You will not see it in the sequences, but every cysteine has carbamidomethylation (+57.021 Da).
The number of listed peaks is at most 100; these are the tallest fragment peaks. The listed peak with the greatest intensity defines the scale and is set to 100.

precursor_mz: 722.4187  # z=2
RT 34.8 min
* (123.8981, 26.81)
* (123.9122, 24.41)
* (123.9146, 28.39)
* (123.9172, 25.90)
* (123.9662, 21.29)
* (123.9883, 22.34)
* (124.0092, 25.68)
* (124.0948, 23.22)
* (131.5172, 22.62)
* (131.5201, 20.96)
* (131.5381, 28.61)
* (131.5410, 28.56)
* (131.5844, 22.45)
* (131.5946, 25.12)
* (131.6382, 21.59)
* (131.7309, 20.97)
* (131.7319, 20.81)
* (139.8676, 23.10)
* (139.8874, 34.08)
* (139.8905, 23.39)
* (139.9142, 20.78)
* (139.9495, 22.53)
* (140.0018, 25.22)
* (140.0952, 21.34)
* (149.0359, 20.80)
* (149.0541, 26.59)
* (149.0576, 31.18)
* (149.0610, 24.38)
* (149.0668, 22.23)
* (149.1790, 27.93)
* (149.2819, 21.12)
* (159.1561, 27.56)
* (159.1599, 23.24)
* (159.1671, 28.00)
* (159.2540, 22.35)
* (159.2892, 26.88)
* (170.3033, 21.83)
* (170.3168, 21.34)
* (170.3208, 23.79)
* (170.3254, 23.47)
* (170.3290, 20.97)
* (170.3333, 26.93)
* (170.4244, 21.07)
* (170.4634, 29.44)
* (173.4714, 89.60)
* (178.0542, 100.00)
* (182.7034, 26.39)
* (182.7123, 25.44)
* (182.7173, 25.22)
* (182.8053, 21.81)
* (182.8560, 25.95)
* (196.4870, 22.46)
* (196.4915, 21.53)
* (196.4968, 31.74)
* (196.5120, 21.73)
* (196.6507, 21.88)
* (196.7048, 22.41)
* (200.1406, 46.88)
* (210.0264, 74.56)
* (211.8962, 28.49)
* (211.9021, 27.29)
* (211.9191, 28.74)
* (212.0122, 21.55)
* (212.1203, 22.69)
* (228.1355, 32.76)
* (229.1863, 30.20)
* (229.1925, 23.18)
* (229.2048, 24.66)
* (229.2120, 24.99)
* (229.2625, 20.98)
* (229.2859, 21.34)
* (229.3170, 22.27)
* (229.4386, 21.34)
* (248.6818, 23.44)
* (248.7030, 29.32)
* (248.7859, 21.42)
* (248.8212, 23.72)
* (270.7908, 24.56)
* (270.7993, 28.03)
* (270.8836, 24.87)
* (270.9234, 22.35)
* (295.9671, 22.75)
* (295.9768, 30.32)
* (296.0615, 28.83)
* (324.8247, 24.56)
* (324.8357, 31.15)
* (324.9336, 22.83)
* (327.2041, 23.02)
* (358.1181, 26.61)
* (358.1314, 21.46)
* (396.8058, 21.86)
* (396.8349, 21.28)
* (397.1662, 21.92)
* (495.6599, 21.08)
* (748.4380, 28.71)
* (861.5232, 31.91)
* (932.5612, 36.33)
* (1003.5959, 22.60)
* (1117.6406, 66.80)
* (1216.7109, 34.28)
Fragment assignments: a2 200.1406; b2 228.1355; b3 327.2041; y6 748.4380; y7 861.5232; y8 932.5612; y9 1003.5959; y10 1117.6406; y11 1216.7109
First choice: NLVNAALYILSPR
Posterior probability: 90%
Modifications: none
Elemental formula: C66H110N18O18
Theoretical neutral mass: 1442.8245 Da
Error: -1.2 ppm
Intensity explained: 12%
Protein match: Putative mannose-1-phosphate guanylyltransferase (KsCSTR_34960, Q1Q6W7)
Species: Kuenenia stuttgartiensis
Measured neutral mass: 1442.823 Da
Stretches of unproven order: N1-L2, Y8-R13

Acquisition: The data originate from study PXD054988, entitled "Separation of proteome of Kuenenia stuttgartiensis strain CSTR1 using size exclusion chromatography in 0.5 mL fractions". Biological source: Candidatus Kuenenia stuttgartensis. Sample conditions: run type: fraction series; strain: CSTR1; material: cell extract; extract: size exclusion fraction F18 (0.5 mL); fraction: F18. Protease: trypsin. Instrument: Orbitrap Fusion (fragmentation by HCD).